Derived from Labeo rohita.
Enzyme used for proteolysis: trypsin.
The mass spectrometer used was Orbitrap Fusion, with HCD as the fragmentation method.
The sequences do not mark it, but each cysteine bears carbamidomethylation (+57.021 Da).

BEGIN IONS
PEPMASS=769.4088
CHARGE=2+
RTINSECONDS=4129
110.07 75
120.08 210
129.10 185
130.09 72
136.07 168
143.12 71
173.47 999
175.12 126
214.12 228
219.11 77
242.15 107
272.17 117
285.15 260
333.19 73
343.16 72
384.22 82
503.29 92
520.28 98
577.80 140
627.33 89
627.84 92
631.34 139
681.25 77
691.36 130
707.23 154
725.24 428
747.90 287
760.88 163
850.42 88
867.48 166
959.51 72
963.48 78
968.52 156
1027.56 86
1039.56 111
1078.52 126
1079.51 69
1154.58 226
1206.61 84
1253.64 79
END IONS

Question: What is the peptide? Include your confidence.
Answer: (+43.01)-LGAVDATVHQGLASR
Estimated probability: 0.85

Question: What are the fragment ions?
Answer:
mz,ion
110.07,immonium H
129.10,a1
175.12,y1
214.12,b2
242.15,int. GLA
285.15,b3
333.19,y3
343.16,int. GAVD
384.22,b4
503.29,y5
520.28,y10²⁺
577.80,y11²⁺
627.33,y12²⁺
631.34,y6
691.36,y14²⁺
760.88,parent-NH3²⁺
867.48,y8
968.52,y9
1039.56,y10
1154.58,y11
1253.64,y12

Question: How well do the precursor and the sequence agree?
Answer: m/z calculated: 769.4077. Resulting error: +1.4 ppm.

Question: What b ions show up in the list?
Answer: b2, b3 and b4.

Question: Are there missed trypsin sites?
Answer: No.